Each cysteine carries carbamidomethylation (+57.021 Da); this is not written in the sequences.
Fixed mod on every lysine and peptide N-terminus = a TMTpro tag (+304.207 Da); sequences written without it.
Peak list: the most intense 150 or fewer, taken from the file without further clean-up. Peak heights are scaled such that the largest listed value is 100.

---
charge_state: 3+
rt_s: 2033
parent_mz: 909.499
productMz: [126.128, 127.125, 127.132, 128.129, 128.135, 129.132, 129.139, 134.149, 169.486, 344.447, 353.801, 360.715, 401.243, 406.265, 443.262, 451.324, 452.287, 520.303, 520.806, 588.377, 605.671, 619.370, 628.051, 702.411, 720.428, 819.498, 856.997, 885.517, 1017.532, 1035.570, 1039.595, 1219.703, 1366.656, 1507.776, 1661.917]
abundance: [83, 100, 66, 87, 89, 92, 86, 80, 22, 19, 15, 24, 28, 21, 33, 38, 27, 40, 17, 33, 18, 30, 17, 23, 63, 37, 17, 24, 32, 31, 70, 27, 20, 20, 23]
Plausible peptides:
1) TVNTVESLAPGGADAPGPAEHK | highly likely, 90%
Mods: only the fixed ones
Matched intensity: 82%
Protein: OTU domain-containing protein 7A (Otud7a, Q8R554)
Position in protein: 826-847
Precursor neutral mass: 2725.475 Da
Order taken from the database: V2-N3, E6-S7, L8-A9, P10-A15, P16-G17, P18-E20
Identified fragments:
451.324 → y1
588.377 → y2
885.517 → y5
443.262 → y5^2
1039.595 → y7
520.303 → y7^2
1507.776 → y13
406.265 → b1
619.370 → b3
720.428 → b4
819.498 → b5
1035.570 → b7
1219.703 → b9
702.411 → b4-H2O
126.128 → reporter ion
127.125 → reporter ion
127.132 → reporter ion
128.129 → reporter ion
128.135 → reporter ion
129.132 → reporter ion
129.139 → reporter ion
134.149 → reporter ion
520.806 → y7^2 M+1

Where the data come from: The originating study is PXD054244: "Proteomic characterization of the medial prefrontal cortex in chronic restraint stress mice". Sample organism: Mus musculus. Digestion enzyme: trypsin. Source instrument: Orbitrap Fusion Lumos.